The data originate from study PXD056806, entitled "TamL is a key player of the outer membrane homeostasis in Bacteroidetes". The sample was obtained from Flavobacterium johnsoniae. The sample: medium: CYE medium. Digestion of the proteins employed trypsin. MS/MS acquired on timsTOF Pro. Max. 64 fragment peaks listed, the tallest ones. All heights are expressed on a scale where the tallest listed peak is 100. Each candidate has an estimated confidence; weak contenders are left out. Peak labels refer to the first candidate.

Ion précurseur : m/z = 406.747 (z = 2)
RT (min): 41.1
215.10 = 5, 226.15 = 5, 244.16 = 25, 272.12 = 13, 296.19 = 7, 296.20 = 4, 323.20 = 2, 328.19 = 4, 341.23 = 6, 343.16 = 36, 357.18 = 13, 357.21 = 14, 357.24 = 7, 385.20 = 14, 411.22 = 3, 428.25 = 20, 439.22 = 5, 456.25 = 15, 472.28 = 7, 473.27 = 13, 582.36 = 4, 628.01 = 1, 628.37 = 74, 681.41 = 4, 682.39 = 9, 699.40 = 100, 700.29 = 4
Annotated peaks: 215.10 internal VD; 226.15 y(2)-H2O+; 244.16 y(2)+; 272.12 internal GVD; 323.20 b(4)-H2O+; 328.19 internal VDI; 343.16 internal AGVD; 428.25 a(5)+; 456.25 b(5)+; 472.28 y(4)+; 628.37 y(6)+; 699.40 y(7)+
Peptide matches: {"IAGVDIPK": "99%"}
Mods: none
Molecular formula: C37H65N9O11
Intensity explained: 74%
Cleavages seen: 5 of 7
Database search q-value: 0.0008
Protein match: Small ribosomal subunit protein uS13 (rpsM, A5FN18)
Residues: 4-11
Species: Flavobacterium johnsoniae
Order not fixed by the main ion series: G3-V4, P7-K8